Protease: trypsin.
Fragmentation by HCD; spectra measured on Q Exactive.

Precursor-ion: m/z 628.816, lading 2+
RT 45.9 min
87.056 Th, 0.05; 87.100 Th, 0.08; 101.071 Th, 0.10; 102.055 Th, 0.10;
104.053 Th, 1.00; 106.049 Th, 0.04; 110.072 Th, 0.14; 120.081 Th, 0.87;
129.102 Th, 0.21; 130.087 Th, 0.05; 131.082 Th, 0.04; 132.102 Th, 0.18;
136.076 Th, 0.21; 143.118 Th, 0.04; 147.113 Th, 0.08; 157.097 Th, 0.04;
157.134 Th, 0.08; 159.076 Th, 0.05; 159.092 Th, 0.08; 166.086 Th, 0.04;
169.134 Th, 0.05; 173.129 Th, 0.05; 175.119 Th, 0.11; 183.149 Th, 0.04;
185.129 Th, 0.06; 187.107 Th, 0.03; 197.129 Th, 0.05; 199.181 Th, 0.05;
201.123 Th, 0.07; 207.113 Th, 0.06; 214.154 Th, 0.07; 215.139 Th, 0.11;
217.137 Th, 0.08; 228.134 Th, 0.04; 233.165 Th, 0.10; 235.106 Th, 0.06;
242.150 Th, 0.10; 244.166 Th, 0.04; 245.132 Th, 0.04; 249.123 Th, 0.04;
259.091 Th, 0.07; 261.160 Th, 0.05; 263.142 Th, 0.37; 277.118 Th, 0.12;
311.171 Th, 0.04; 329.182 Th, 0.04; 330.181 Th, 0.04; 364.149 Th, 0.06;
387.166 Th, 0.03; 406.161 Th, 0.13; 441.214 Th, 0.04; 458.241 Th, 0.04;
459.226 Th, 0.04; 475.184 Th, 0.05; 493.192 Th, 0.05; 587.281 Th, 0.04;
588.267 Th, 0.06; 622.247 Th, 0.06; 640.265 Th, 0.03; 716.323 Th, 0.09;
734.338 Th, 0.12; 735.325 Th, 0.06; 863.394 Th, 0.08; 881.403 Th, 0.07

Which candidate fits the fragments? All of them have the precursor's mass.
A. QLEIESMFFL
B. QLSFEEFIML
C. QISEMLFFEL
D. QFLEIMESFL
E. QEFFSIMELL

B, peptide QLSFEEFIML. b and y ions that find a matching peak: 2 for A, 6 for B, 3 for C, 1 for D and 1 for E.

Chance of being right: 0.99
Peak identities:
- 104.053: immonium M
- 120.081: immonium F
- 263.142: y2
- 132.102: y1
- 406.161: int FEE
- 277.118: int FE
- 734.338: b6
- 242.150: b2
- 102.055: immonium E
- 233.165: int FI-28
- 101.071: a1
- 716.323: b6-18
- 863.394: b7-18
- 259.091: int EE
- 214.154: a2
- 201.123: int LS
- 881.403: b7
- 235.106: int SF
- 207.113: int SF-28
- 588.267: b5-17
- 364.149: int SFE
- 493.192: int SFEE
- 173.129: int LS-28
- 261.160: int FI
- 459.226: b4-17
- 311.171: b3-18
- 329.182: b3
- 245.132: y2-18
- 249.123: int FE-28
- 587.281: b5-18
- 458.241: b4-18